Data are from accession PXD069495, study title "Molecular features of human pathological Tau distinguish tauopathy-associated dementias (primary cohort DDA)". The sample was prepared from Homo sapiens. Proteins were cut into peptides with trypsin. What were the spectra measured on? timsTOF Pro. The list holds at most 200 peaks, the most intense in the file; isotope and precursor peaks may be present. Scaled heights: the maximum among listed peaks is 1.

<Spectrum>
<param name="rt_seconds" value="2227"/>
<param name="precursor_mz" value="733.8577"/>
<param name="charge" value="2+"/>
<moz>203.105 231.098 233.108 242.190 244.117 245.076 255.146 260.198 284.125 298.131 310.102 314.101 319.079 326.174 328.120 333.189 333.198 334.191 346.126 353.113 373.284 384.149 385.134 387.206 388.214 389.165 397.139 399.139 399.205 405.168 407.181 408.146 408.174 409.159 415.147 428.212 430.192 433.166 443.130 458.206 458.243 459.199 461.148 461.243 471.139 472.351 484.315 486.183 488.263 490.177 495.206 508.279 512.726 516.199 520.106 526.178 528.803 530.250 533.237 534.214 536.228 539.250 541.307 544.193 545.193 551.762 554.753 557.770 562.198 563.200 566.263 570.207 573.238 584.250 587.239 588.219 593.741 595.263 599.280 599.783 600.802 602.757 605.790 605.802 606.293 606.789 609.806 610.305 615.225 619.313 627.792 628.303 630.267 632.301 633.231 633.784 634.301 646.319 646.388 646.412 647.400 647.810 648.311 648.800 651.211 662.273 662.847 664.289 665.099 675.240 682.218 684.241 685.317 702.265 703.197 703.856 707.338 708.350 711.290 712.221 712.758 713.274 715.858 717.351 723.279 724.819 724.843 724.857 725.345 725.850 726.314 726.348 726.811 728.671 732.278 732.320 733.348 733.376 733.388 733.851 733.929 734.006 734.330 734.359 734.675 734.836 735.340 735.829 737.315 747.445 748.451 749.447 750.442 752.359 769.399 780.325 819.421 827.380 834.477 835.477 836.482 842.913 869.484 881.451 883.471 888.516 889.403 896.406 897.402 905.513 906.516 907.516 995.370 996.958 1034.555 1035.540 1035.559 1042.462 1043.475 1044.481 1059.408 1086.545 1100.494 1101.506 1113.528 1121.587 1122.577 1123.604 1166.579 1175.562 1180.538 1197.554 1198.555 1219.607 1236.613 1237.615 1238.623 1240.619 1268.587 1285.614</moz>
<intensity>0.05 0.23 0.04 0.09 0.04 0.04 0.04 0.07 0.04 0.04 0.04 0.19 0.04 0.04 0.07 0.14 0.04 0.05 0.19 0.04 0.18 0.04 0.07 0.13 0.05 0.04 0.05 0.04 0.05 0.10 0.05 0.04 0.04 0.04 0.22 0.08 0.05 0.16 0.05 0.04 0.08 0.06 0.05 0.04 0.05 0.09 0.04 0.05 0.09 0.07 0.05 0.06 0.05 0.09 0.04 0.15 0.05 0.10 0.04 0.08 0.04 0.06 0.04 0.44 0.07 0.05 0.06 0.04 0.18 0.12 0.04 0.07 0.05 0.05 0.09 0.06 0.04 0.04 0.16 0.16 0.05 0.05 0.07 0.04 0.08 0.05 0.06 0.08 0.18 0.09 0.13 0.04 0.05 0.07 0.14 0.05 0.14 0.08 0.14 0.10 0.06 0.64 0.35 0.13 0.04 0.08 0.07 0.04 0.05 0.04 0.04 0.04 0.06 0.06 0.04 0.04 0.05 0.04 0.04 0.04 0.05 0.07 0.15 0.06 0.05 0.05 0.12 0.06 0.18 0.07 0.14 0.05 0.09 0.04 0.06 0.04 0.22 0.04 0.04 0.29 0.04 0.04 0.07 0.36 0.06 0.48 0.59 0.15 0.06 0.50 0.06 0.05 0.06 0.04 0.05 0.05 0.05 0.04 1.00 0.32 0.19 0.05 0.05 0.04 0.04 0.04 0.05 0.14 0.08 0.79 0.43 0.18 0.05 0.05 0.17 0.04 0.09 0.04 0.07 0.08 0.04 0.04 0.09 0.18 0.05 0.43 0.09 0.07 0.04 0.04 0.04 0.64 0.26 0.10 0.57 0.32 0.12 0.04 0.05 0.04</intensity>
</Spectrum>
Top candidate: TEDSEASTC(pam)VIIK
Estimated probability: 99%
Mods: propionamide on C9; Molecular formula: C60H103N15O25S; Theoretical neutral mass: 1465.6970 Da; Precursor mass error: +2.6 ppm; Intensity explained: 40%; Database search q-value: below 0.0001; Protein match: Prolyl endopeptidase-like (PREPL, Q4J6C6); Residues: 176-188; Observed mass: 1465.701 Da; Order taken from the database: T1-E2, I12-K13
Fragment matches: a2 at 203.105, b2 at 231.098, internal ED at 245.076, y2 at 260.198, b3 at 346.126, y3 at 373.284, internal C(pam)VI at 387.206, internal EAST at 389.165, b4-H2O at 415.147, y4 at 472.351, b5-H2O at 544.193, b5-H2O 13C at 545.193, b5 at 562.198, b5 13C at 563.200, y11-H2O++ at 609.806, y11-NH3++ at 610.305, b6-H2O at 615.225, b6 at 633.231, y5 at 646.388, b7-H2O at 702.265, precursor-H2O++ at 724.857, precursor-NH3++ at 725.345, precursor-NH3++ 13C at 725.850, precursor-NH3++ 13C2 at 726.348, precursor++ at 733.851, y6 at 747.445, y6 13C at 748.451, y7 at 834.477, y7 13C at 835.477, y7 13C2 at 836.482, y8 at 905.513, y8 13C at 906.516, y8 13C2 at 907.516, b9 at 995.370, y9 at 1034.555, y9 13C at 1035.559, y10 at 1121.587, y11 at 1236.613, y11 13C at 1237.615, y11 13C2 at 1238.623